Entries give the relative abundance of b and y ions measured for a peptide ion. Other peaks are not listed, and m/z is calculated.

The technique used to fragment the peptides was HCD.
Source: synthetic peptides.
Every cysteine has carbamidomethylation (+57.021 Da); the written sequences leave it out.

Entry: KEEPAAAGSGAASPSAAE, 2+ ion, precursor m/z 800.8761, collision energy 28
148.060 13 y1
219.098 20 y2
258.145 2 b2
290.135 7 y3
377.167 2 y4
387.187 13 b3
474.219 100 y5
485.235 9 b11++
520.754 8 b12++
555.277 14 b5
561.251 24 y6
564.270 18 b13++
612.796 6 b14++
626.314 17 b6
632.289 4 y7
656.312 11 b15++
691.831 14 b16++
697.352 20 b7
703.326 2 y8
727.350 15 b17++
754.373 4 b8
760.347 3 y9
841.405 6 b9
847.379 1 y10
898.427 3 b10
904.401 5 y11
969.464 10 b11
975.438 4 y12
1040.501 22 b12
1046.475 1 y13
1127.533 53 b13
1214.565 4 y15
1311.618 5 b15
1382.655 6 b16

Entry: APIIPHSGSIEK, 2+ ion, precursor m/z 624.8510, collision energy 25
147.113 3 y1
169.097 9 b2
276.155 2 y2
282.181 39 b3
379.196 2 y7++
395.265 31 b4
427.722 11 y8++
484.264 6 y9++
533.293 1 y5
540.806 3 y10++
589.332 17 y11++
620.325 4 y6
757.384 3 y7
854.437 100 y8
967.521 12 y9
1080.605 7 y10
1102.589 3 b11

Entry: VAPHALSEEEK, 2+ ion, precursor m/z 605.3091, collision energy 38
147.113 25 y1
171.113 11 b2
268.166 2 b3
276.155 27 y2
405.198 9 y3
471.730 100 y8++
476.262 6 b5
520.256 44 y9++
534.241 8 y4
555.775 5 y10++
589.346 3 b6
621.273 28 y5
734.357 38 y6
805.394 84 y7
934.463 3 b9
942.453 25 y8
1039.505 13 y9

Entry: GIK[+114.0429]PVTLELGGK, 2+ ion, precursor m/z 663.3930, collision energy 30
147.113 1 y1
171.113 2 b2
204.134 1 y2
261.156 4 y3
374.240 5 y4
413.251 45 b3
457.271 1 y9++
503.282 3 y5
578.340 54 y10++
616.366 3 y6
634.882 1 y11++
710.420 1 b6
717.414 7 y7
816.483 4 y8
913.535 100 y9
1155.673 5 y10

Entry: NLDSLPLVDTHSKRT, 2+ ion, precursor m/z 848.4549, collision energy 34
228.134 38 b2
276.167 2 y2
343.161 12 b3
404.262 2 y3
430.193 21 b4
472.251 4 y8++
491.294 5 y4
528.793 2 y9++
543.277 3 b5
577.320 29 y10++
628.353 6 y5
633.862 3 y11++
677.378 3 y12++
729.400 25 y6
734.891 3 y13++
844.427 15 y7
943.496 9 y8
1056.580 6 y9
1153.632 100 y10
1266.716 5 y11
1353.749 7 y12
1468.775 8 y13

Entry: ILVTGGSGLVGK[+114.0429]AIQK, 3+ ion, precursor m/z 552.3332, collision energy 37
138.089 2 y2++
147.113 12 y1
227.175 66 b2
275.171 14 y2
326.244 3 b3
351.219 1 y5++
388.255 13 y3
429.264 4 y7++
459.293 29 y4
514.317 1 y9++
557.833 2 y10++
614.854 2 y12++
665.378 3 y13++
685.388 4 b8
701.430 15 y5
758.452 100 y6
857.520 61 y7
970.604 9 y8
1027.626 15 y9
1114.658 7 y10
1171.679 5 y11
1228.701 13 y12
1329.749 4 y13